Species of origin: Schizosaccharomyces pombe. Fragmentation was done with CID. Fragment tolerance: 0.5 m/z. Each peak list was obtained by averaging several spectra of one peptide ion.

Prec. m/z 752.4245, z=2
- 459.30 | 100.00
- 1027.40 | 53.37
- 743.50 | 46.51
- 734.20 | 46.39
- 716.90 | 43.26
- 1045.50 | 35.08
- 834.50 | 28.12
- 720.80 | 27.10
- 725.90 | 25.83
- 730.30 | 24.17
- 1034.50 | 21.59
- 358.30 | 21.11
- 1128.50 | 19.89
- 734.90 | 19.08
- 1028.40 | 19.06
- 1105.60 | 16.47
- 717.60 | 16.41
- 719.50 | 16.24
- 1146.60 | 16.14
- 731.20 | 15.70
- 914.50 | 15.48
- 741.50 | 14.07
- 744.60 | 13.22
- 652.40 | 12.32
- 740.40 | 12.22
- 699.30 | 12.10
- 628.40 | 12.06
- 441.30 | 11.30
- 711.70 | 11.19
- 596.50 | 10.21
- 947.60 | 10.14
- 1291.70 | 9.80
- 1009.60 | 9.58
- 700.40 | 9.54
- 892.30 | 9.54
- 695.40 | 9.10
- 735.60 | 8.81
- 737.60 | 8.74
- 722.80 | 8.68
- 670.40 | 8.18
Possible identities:
1) VLSVASIDFITPNK (confidence 0.99)
Chemical formula: C69H114N16O21; Theoretical neutral mass: 1502.8344 Da; Share of listed intensity explained: 45%; Bond coverage: 8 of 13; From protein: Pseudouridine-metabolizing bifunctional protein C1861.05 (SPBC1861.05, Q9USY1); Residues: 564-577; Organism: Schizosaccharomyces pombe; Stretches of unproven order: V1-L2, S3-V4, F9-I10, P12-K14
Fragment ions: y3 358.30, y4-18 441.30, y4 459.30, b7-18 652.40, b7 670.40, y6 719.50, p-18^2+ 743.50, y7 834.50, b9-18 914.50, y8 947.60, y9 1034.50, b10 1045.50, y10 1105.60, b11 1146.60, y12 1291.70